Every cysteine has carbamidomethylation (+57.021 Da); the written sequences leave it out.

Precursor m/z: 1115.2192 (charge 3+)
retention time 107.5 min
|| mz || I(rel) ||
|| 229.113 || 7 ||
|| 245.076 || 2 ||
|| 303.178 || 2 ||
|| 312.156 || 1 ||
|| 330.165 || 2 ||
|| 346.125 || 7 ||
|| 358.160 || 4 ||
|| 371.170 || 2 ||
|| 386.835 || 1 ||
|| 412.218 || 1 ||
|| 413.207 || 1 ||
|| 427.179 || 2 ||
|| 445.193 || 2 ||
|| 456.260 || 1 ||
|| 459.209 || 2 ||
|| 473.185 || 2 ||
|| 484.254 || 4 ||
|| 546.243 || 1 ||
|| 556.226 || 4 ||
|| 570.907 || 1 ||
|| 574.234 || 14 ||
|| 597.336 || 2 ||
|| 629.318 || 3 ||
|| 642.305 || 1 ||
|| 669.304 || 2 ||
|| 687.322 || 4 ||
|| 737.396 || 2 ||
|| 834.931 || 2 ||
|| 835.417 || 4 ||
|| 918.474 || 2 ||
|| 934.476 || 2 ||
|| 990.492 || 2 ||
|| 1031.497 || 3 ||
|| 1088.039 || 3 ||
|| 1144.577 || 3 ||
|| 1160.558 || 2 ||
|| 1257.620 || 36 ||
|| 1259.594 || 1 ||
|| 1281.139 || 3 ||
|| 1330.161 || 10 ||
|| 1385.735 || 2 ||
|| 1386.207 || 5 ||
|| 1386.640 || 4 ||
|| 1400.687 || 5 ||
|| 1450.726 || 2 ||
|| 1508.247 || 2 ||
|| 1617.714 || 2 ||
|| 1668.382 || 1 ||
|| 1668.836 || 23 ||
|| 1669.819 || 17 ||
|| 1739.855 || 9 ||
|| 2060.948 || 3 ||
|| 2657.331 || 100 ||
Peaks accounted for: 2657.331 (y24), 1257.620 (y11), 1668.836 (y15), 574.234 (b5), 1739.855 (y16), 346.125 (int. TDE), 687.322 (b6), 484.254 (int. LPSW), 1386.640 (y12), 556.226 (b5-H2O), 358.160 (int. DEL), 629.318 (y11^2), 669.304 (b6-H2O), 330.165 (b3), 459.209 (int. LTDE), 245.076 (int. DE), 1160.558 (y10), 934.476 (y8), 427.179 (b4-H2O), 1385.735 (y25^2), 445.193 (b4), 371.170 (int. PSW), 834.931 (y15^2), 303.178 (y2), 597.336 (int. PSWIL), 546.243 (a5), 312.156 (b3-H2O), 412.218 (int. PGKE)
Matches: {"DLTDELPSWILSAYAPGKEPPEQLFGGEQR": 0.90}
Formula: C151H227N37O49
Theoretical neutral mass: 3342.6408 Da
Mass error: -1.5 ppm
Explained intensity: 74%
Protein match: C3H1-type domain-containing protein (SMACR_05895, A0A8S8ZXX2)
Taxon: Sordaria macrospora
Residues the ladder does not order: D1-T3, P7-Y14, P16-K18, P21-E22, Q23-E28, Q29-R30

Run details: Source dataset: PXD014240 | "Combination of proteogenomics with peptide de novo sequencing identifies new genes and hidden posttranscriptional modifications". Organism: Sordaria macrospora. Recorded for this sample: strain: R19027 (wild type); genotype: wild type; genome: PRJNA391581; material: mycelium; time: 7 days; medium: BMM liquid medium; method: trypsin digestion, pH 8. Protease: trypsin.